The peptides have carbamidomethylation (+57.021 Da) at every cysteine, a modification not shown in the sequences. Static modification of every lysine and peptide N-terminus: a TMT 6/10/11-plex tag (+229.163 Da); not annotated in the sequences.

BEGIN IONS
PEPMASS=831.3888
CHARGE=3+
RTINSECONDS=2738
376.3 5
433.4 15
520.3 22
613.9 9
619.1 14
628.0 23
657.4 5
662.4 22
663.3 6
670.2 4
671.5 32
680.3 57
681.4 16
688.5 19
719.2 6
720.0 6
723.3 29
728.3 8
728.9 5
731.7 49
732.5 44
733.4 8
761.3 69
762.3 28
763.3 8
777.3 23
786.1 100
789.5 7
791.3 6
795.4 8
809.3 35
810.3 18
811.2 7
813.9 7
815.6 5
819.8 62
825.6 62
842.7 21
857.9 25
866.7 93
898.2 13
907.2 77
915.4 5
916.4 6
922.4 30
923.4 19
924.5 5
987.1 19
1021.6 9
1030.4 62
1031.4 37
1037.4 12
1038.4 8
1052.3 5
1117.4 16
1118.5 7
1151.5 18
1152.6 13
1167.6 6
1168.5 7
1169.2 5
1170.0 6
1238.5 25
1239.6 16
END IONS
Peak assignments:
* 376.3 = y1 +K
* 520.3 = y3 +SG
* 680.3 = y4 +C
* 809.3 = y5 +E
* 922.4 = y6 +L
* 1037.4 = y7 +D
* 1151.5 = y8 +N
* 1238.5 = y9 +S
* 688.5 = y10(2+) +H
* 731.7 = y11(2+) +S
* 789.5 = y12(2+) +D
* 866.7 = y14(2+) +PG
* 916.4 = y15(2+) +V
* 761.3 = b5
* 915.4 = b7 +PG
* 1117.4 = b9 +DS
* 628.0 = b10(2+) +H
* 671.5 = b11(2+) +S
* 728.3 = b12(2+) +N
* 786.1 = b13(2+) +D
* 842.7 = b14(2+) +L
* 907.2 = b15(2+) +E
* 791.3 = y5-H2O
* 723.3 = y11-NH3(2+) or y11-H2O(2+)
* 777.3 = b13-NH3(2+) or b13-H2O(2+)
* 987.1 = b16(2+) or y16-H2O(2+)
* 1030.4 = b17(2+) or b8
* 825.6 = precursor-H2O(3+)
* 681.4 = y4 13C
* 762.3 = b5 13C
* 810.3 = y5 13C
* 923.4 = y6 13C
* 1038.4 = y7 13C
* 1118.5 = b9 13C
* 1152.6 = y8 13C
* 1239.6 = y9 13C
Suggested sequence: ASNCVPGDSHSNDLECSGK
Assignment confidence: 99%
Elemental formula: C94[13C]8H164N28[15N]2O38S2; Theoretical neutral mass: 2491.1473 Da; Error: -1.1 ppm; Explained intensity: 75%; Bond coverage: 13 of 18; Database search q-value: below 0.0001; From protein: Delta and Notch-like epidermal growth factor-related receptor (Dner, Q8JZM4); Position in protein: 304-322; Observed mass: 2491.145 Da; Stretches of unproven order: A1-C4, P6-G7, S17-G18

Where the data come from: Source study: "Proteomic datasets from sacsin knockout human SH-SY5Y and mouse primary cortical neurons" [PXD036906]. Sampled organism(s): Mus musculus. The proteins had been digested by trypsin. Note that fragmentation was by CID. Low-resolution MS/MS; allow 0.5 m/z on fragment masses.